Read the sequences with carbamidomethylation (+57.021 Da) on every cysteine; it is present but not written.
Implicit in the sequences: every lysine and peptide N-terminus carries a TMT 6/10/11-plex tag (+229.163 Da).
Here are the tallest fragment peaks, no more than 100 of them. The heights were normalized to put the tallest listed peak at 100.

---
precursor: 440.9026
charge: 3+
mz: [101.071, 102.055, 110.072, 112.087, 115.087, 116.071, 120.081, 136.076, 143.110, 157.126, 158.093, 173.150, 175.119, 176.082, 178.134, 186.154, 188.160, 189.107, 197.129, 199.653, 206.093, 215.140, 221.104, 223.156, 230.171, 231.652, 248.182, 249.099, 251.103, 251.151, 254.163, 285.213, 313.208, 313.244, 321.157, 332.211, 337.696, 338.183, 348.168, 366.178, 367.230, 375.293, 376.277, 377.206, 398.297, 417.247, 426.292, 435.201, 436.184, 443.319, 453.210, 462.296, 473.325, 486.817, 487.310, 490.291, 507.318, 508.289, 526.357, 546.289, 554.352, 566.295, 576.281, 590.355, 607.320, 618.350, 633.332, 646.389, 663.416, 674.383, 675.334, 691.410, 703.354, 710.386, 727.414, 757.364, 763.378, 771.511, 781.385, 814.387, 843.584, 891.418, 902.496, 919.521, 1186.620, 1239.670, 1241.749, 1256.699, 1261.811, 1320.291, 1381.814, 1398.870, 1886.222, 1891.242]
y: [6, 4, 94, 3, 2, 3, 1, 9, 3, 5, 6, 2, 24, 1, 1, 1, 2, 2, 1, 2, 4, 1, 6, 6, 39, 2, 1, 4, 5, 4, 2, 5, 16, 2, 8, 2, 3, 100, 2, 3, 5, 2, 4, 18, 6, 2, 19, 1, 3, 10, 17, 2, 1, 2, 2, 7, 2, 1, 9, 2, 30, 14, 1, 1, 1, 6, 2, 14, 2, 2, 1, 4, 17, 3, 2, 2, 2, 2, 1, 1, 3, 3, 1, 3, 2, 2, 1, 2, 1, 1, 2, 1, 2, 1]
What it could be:
1) M[Oxidation]LQHIDYR 0.99
Mods: oxidation on M1 | Molecular formula: C55[13C]4H94N15[15N]O16S | Precursor mass error: +0.1 ppm | Bonds covered: 7 of 7 | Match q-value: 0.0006 | Precursor neutral mass: 1319.686 Da
Labelled peaks:
mz,ion
338.183,y2
110.072,imm H
230.171,cleaved tag
554.352,b3-CH4SO
175.119,y1
426.292,b2-CH4SO
377.206,b1
453.210,y3
703.354,y5
566.295,y4
136.076,imm Y
321.157,y2-NH3
490.291,b2
618.350,b3
158.093,y1-NH3
223.156,internal HI-CO
101.071,imm Q
691.410,b4-CH4SO
251.151,internal HI
919.521,b6-CH4SO
112.087,imm R-NH3
366.178,internal HID
436.184,y3-NH3
462.296,a2
590.355,a3
435.201,y3-H2O
814.387,y6-NH3

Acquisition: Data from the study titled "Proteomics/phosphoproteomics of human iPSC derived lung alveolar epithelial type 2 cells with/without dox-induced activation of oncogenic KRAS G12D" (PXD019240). The specimen is from Homo sapiens. Conditions of this sample: strain: iPSC line with NKX2-1 GFP and SFTPC tdTomato reporters; material: iPSC-derived alveolar epithelial type 2 cells; genotype: doxycycline-inducible KRAS G12D in AAVS1; extract: whole proteome; tmt mix: doxycycline vs vehicle. Digest: trypsin. The peptides were measured on Q Exactive HF-X. Processing: isotope clusters collapsed and converted to charge 1; other peaks left as measured.